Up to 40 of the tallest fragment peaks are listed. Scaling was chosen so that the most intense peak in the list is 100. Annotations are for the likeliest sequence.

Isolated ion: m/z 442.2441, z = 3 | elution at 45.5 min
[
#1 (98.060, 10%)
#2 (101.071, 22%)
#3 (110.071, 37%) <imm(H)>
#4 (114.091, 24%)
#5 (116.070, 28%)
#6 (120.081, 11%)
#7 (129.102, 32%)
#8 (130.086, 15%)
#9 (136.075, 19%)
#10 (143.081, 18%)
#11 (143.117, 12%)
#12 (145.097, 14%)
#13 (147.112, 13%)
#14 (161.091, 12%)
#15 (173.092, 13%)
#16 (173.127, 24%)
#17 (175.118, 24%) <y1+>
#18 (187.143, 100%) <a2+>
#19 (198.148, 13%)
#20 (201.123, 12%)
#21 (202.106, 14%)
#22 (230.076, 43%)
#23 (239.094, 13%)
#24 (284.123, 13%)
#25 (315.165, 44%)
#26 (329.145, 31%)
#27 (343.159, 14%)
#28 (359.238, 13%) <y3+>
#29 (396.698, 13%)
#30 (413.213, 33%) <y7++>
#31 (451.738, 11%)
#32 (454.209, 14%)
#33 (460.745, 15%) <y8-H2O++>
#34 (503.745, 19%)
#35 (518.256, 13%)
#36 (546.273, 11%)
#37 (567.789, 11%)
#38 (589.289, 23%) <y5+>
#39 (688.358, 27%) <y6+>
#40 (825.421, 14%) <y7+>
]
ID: TITAIHVDDLAR
How sure: fairly confident
Other possibilities: none
Precursor error: -3.2 ppm | Share of listed intensity explained: 34% | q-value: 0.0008 | Species: Nitrospira moscoviensis | Precursor neutral mass: 1323.710 Da | Order not fixed by the main ion series: T1-I5, L10-A11

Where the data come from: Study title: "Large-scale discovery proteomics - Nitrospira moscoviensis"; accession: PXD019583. The analysed material came from Nitrospira moscoviensis. Sample details: run type: fraction series; strain: M-1; genome: NZ_CP011801.1; material: cells; medium: NOB mineral salts medium with nitrite; setting: membrane bioreactor, steady state; extract: soluble protein fraction, high pH reversed-phase fractionated; fraction: high pH fraction 3. The digestion used trypsin. These spectra were measured on Q Exactive.